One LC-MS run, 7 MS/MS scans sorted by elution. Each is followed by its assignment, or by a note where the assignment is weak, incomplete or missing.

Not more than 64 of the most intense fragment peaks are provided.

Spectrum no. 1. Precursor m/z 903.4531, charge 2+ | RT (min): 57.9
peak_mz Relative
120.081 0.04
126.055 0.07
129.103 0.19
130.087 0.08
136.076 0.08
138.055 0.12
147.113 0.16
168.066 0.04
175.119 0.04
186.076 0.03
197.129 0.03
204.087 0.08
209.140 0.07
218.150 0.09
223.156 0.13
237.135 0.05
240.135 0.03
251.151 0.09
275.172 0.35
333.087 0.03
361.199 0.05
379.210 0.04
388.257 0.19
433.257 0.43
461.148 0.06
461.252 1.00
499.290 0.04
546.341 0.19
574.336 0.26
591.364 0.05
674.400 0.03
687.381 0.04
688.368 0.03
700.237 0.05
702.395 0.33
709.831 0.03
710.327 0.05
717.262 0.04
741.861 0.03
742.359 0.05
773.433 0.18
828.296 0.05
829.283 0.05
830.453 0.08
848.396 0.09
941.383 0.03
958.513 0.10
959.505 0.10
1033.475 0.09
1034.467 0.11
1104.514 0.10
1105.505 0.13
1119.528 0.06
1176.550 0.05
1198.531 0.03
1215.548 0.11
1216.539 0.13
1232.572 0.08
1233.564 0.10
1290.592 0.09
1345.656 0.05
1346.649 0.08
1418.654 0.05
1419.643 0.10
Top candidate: EIVHIQAGQ(-17.03)C(+57.02)GNQIGAK [70%]
Fragment annotation:
y1 +K	147.113
y2 +A	218.150
y3 +G	275.172
y4 +I	388.257
y7 +GNQ	687.381
b9	959.505
b10 +C(+57.02)	1119.528
b11 +G	1176.550
b12 +N	1290.592
b13 +Q	1418.654
b13^2+	709.831
y1-H2O	129.103
y1-NH3	130.087
y5-NH3	499.290
b4-H2O	461.252
b5-H2O	574.336
b6-H2O	702.395
b7-H2O	773.433
b8-H2O	830.453
internal-VH-CO	209.140
internal-HI-CO	223.156
internal-VH	237.135
internal-HI	251.151
internal-HIQ	379.210
b13^2+ isotope	710.327

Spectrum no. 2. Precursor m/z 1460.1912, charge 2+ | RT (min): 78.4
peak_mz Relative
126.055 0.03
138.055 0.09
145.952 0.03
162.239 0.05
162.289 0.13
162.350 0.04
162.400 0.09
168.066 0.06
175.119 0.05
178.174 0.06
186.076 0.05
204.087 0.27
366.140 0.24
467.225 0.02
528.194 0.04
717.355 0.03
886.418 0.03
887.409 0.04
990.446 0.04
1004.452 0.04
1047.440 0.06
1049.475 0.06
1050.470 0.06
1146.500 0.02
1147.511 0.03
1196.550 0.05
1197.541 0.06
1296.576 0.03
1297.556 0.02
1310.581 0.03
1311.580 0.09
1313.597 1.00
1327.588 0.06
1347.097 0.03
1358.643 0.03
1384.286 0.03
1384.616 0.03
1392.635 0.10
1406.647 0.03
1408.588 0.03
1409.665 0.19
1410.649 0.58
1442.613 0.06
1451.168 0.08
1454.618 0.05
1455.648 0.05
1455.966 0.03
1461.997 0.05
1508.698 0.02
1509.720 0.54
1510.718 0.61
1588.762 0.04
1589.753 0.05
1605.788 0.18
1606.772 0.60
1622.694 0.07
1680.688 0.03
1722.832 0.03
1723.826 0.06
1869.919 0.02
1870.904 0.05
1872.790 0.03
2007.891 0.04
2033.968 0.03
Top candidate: LLSQEEGEYFN(+0.98)VPVPPEGSEGNEELR [80%]
Fragment annotation:
y1 +R	175.119
y6	717.355
y9 +GSE	990.446
y12 +PPE	1313.597
y14 +PV	1509.720
y16 +N(+0.98)V	1723.826
y17 +F	1870.904
y18 +Y	2033.968
y24^2+	1347.097
b8	886.418
b9 +Y	1049.475
b10 +F	1196.550
b11 +N(+0.98)	1311.580
b12 +V	1410.649
b14 +PV	1606.772
y12-NH3	1296.576
b12-H2O	1392.635
b14-H2O	1588.762
b14-NH3	1589.753
prec-H2O^2+	1451.168
b9 isotope	1050.470
y14 isotope	1510.718

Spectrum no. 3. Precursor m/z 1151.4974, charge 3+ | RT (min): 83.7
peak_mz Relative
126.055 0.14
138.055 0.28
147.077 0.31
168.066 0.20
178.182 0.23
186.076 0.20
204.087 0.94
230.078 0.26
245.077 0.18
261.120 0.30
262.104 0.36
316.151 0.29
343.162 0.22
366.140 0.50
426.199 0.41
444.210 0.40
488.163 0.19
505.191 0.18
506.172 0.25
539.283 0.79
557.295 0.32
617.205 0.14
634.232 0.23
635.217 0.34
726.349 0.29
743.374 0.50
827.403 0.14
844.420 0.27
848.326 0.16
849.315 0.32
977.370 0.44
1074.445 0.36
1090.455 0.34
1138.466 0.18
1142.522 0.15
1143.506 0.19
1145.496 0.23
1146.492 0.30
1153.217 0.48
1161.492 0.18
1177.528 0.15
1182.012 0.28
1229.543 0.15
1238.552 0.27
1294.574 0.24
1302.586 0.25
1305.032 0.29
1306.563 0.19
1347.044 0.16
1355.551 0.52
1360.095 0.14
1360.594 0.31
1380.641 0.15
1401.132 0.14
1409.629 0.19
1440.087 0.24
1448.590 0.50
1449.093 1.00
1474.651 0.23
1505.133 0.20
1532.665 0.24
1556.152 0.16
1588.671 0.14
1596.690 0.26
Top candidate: DNLTLWTSDMQGDGEEQNKEALQDVEDEN(+0.98)Q [85%]; alternatively DNLTLWTSDMQGDGEEQNKEALQDVEDENQ(+0.98) [10%]
Too few site-determining ions to place the modification firmly.
Fragment annotation for the leading candidate:
y1 +Q	147.077
y2 +N(+0.98)	262.104
y4 +DE	506.172
y5 +E	635.217
y7 +DV	849.315
y8 +Q	977.370
y9 +L	1090.455
y10 +A	1161.492
y13 +NKE	1532.665
y19^2+	1074.445
y23^2+	1305.032
y24^2+ +T	1355.551
y25^2+ +W	1448.590
y26^2+ +L	1505.133
b2 +DN	230.078
b3 +L	343.162
b4 +T	444.210
b5 +L	557.295
b6 +W	743.374
b7 +T	844.420
b10 +SDM	1177.528
b20^2+	1146.492
b21^2+ +A	1182.012
b22^2+ +L	1238.552
b23^2+ +Q	1302.586
b24^2+ +D	1360.095
b25^2+ +V	1409.629
y2-NH3	245.077
y4-H2O	488.163
y5-H2O	617.205
y24-NH3^2+	1347.044
y25-NH3^2+	1440.087
b4-H2O	426.199
b5-H2O	539.283
b6-NH3	726.349
b22-H2O^2+	1229.543
prec-H2O^3+	1145.496
b24^2+ isotope	1360.594
y25^2+ isotope	1449.093

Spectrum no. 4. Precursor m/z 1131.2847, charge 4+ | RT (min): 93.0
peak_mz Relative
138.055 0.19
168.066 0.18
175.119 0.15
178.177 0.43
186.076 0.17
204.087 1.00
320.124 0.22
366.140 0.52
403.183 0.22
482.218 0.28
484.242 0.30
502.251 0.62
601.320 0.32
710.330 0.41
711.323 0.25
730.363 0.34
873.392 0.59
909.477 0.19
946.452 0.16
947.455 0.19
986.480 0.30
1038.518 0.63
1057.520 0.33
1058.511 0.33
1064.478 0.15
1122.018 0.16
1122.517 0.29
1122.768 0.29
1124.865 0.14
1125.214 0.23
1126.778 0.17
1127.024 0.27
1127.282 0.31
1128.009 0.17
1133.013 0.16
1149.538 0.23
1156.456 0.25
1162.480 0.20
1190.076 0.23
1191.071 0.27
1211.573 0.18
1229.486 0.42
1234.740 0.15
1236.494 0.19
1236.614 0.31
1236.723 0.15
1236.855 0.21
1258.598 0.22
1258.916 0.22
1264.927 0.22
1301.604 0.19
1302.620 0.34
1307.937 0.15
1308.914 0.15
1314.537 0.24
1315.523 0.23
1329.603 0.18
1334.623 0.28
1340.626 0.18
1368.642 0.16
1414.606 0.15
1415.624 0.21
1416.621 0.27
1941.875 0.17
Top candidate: VSDTVVEPYNATLSVHQLVEN(+0.98)TDETYSIDNEALYDIC(+57.02)FR with an M+1 precursor [65%]; alternatively VSDTVVEPYNATLSVHQ(+0.98)LVENTDETYSIDNEALYDIC(+57.02)FR with an M+1 precursor [15%]
Fragment annotation for the leading candidate:
y1 +R	175.119
y3 +C(+57.02)F	482.218
y5 +DI	710.330
y6 +Y	873.392
y7 +L	986.480
y8 +A	1057.520
y11 +DNE	1415.624
y34^3+	1340.626
b4	403.183
b5 +V	502.251
b6 +V	601.320
b7 +E	730.363
b5-H2O	484.242
b12-H2O	1258.598
b22-NH3^2+	1191.071
prec-NH3^4+	1126.778
prec-NH3^4+ isotope	1127.024
prec-NH3^4+ 2nd isotope	1127.282
y11 isotope	1416.621

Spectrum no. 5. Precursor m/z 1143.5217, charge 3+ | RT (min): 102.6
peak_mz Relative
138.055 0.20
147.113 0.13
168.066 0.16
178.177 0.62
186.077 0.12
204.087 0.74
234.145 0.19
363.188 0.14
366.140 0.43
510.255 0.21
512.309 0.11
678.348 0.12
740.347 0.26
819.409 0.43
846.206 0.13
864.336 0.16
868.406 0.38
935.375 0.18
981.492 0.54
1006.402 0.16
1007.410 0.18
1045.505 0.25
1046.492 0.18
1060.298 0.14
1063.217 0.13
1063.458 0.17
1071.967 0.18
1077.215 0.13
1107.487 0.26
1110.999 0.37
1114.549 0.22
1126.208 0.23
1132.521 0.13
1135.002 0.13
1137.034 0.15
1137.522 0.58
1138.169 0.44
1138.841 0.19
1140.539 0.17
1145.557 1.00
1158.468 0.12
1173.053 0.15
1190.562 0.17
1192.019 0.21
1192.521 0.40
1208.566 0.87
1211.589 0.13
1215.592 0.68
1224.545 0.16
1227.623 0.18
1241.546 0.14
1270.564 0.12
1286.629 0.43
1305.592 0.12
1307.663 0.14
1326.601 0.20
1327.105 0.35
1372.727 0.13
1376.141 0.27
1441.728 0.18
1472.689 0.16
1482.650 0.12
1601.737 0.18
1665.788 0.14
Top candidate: SPLTIC(+57.02)FPEYPGSNTYEDAAAYIQTQ(+0.98)FESK [95%]
Fragment annotation:
y1 +K	147.113
y2 +S	234.145
y3 +E	363.188
y4 +F	510.255
y6 +TQ(+0.98)	740.347
y7 +Q	868.406
y8 +I	981.492
y10 +AY	1215.592
y11 +A	1286.629
y13 +DA	1472.689
y14 +E	1601.737
y20^2+	1110.999
y23^2+ +PEY	1305.592
b5	512.309
b7 +C(+57.02)F	819.409
b9 +PE	1045.505
b10 +Y	1208.566
b10-H2O	1190.562
prec-H2O^3+	1137.522

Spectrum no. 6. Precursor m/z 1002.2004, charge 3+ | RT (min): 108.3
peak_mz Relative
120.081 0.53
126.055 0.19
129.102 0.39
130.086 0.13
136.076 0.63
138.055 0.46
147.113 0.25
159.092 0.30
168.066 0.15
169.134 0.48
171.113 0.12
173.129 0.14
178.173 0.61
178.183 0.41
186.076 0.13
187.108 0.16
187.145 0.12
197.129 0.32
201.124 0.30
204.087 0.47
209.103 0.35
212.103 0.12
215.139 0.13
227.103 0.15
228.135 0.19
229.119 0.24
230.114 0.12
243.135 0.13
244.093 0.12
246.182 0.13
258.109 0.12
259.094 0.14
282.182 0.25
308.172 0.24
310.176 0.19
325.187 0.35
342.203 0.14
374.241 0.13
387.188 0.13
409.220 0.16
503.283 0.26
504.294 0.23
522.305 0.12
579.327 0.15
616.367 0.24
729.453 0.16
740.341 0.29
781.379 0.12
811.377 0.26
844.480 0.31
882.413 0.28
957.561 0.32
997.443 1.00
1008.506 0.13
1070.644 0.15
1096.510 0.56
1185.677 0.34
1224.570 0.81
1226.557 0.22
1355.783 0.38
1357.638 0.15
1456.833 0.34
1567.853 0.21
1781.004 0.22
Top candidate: none found

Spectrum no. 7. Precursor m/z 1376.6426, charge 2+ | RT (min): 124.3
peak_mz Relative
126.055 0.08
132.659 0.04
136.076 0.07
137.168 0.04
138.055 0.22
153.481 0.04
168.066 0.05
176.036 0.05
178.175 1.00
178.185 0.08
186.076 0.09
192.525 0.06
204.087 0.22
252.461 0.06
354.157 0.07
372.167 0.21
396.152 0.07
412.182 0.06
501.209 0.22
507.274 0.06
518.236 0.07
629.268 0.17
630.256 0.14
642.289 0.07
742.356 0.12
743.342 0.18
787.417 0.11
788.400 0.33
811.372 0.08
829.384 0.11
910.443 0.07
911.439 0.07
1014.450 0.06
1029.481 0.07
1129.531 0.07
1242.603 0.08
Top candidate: AYHEQ(+0.98)LSVAEITNAC(+57.02)FEPANQ(+0.98)MVK [20%]; alternatively AYHEQLSVAEITNAC(+57.02)FEPAN(+0.98)QMVK with an M+1 precursor [10%]; alternatively AYHEQLSVAEITN(+0.98)AC(+57.02)FEPANQ(+0.98)MVK [10%]; alternatively AYHEQ(+0.98)LSVAEITNAC(+57.02)FEPAN(+0.98)QMVK [5%]
Fragment annotation for the leading candidate:
y7	788.400
b3 +AYH	372.167
b4 +E	501.209
b5 +Q(+0.98)	630.256
b6 +L	743.342
b10	1129.531
b11 +I	1242.603
b3-H2O	354.157
b8-H2O	911.439
internal-HEQ(+0.98)	396.152
internal-EPAN	412.182
internal-PANQ(+0.98)MV	642.289
imm. Y	136.076

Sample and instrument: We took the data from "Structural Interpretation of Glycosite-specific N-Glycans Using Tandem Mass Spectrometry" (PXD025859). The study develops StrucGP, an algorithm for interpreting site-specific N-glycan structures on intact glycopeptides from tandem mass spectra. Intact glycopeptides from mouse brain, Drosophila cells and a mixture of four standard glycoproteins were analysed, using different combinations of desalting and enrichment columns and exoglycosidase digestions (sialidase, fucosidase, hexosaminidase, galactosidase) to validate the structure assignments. The sample: organism: Mus musculus; material: brain; treatment: sialidase. The peptides result from digestion with trypsin. Acquisition: HCD on Orbitrap Fusion Lumos.